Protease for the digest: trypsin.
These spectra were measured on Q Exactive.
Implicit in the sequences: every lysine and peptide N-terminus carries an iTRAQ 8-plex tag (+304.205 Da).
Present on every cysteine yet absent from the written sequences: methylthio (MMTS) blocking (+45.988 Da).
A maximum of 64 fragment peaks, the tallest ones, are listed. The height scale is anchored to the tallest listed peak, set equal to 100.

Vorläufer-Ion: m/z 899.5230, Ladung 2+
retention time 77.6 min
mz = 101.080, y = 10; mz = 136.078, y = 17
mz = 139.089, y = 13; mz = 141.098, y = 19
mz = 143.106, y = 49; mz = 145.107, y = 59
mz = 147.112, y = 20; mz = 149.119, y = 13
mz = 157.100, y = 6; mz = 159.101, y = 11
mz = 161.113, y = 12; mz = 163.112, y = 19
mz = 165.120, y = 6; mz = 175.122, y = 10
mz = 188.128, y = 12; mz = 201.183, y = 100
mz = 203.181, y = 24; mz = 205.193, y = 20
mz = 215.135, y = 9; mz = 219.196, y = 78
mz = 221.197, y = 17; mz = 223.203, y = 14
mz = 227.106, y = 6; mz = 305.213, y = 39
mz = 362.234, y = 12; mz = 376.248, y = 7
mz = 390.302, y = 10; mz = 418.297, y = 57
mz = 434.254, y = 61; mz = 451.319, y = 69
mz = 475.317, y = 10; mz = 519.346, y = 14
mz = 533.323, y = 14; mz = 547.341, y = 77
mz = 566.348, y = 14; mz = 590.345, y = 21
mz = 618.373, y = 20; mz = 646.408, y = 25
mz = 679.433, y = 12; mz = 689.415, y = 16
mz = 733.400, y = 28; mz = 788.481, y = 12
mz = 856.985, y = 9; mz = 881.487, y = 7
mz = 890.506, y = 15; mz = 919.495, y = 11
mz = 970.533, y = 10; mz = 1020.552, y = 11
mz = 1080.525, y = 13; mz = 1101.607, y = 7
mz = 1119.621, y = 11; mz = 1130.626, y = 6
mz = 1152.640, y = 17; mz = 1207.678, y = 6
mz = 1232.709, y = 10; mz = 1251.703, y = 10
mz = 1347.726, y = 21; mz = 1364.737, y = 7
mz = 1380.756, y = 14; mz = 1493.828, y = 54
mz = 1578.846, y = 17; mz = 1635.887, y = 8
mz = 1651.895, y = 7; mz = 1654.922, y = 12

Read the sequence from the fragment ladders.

Precursor m/z 899.5230, charge 2+, neutral mass 1797.031 Da.

From the C-terminus, the y series, with water plus one proton (19.018) as its origin:
y1 451.319: +432.301 = K(+304.21)
y2 566.348: +115.029 = D
y3 679.433: +113.085 = L/I
y 1152.640: +473.207 = an open gap
y 1251.703: +99.063 = V
y 1380.756: +129.053 = E
From the final y ion to the whole peptide (MH+): 417.28 = L/I with the terminal +304.21

The b ladder begins at 1.007 (a proton) and is read from the N-terminus:
b1 418.297: +417.290 = L/I with the terminal +304.21
b2 547.341: +129.044 = E
b3 646.408: +99.067 = V
b 919.495: +273.087 = an open gap
b 1020.552: +101.057 = T
b 1119.621: +99.069 = V
b 1232.709: +113.088 = L/I
b 1347.726: +115.017 = D
End of the b ladder to MH+ - H2O: 432.30 = K(+304.21)

What the steps support is LEV{273.087}TVLDK; they leave the rest open. Read L as L or I.

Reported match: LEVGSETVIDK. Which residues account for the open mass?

273.087: GSE, 273.096 by calculation
Whole peptide: calculated 1797.035 Da, measured 1797.031.

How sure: secure
Explained peaks: 305.213: intact tag; 390.302: a1; 418.297: b1; 451.319: y1; 519.346: a2; 547.341: b2; 566.348: y2; 646.408: b3; 679.433: y3; 919.495: b6; 1020.552: b7; 1101.607: b8-H2O; 1119.621: b8; 1152.640: y8; 1232.709: b9; 1251.703: y9; 1347.726: b10; 1380.756: y10